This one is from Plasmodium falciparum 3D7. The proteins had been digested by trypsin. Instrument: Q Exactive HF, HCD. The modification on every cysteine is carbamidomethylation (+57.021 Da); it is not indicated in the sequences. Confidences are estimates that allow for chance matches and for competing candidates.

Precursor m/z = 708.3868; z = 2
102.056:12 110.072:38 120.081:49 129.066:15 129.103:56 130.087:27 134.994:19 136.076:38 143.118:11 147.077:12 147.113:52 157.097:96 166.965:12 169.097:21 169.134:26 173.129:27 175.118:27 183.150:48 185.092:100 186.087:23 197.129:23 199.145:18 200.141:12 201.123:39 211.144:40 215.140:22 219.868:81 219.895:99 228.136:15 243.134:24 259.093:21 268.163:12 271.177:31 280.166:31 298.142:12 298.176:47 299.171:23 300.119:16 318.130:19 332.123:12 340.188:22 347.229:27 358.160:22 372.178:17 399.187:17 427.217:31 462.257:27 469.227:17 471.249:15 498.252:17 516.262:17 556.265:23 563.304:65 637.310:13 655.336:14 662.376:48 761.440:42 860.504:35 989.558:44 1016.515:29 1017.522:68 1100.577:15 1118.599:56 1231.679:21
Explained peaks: [(102.056, "imm E"), (129.103, "y1-H2O"), (130.087, "y1-NH3"), (147.113, "y1"), (157.097, "a2"), (173.129, "int VT-CO"), (183.150, "int PL-CO"), (185.092, "b2"), (199.145, "int VV"), (201.123, "int VT"), (211.144, "int PL"), (215.140, "int LE-CO"), (243.134, "int LE"), (259.093, "int EE"), (280.166, "b3-H2O"), (298.176, "b3"), (300.119, "int TDT-H2O"), (318.130, "int TDT"), (340.188, "int PLE"), (347.229, "y3"), (358.160, "int EEV"), (372.178, "int LEE"), (427.217, "b4"), (462.257, "y4"), (469.227, "int PLEE"), (471.249, "int LEEV"), (556.265, "b5"), (563.304, "y5"), (637.310, "b6-H2O"), (655.336, "b6"), (662.376, "y6"), (761.440, "y7"), (860.504, "y8"), (989.558, "y9"), (1100.577, "y10-H2O"), (1118.599, "y10"), (1231.679, "y11")]
Possible peptides: {"SPLEEVVVTDTVK": 0.99}
Modifications: none
Precursor error: +2.5 ppm
Matched intensity: 62%
Bond coverage: 10 of 12
Precursor neutral mass: 1414.759 Da
Residues whose order the peaks leave open: S1-P2, T11-V12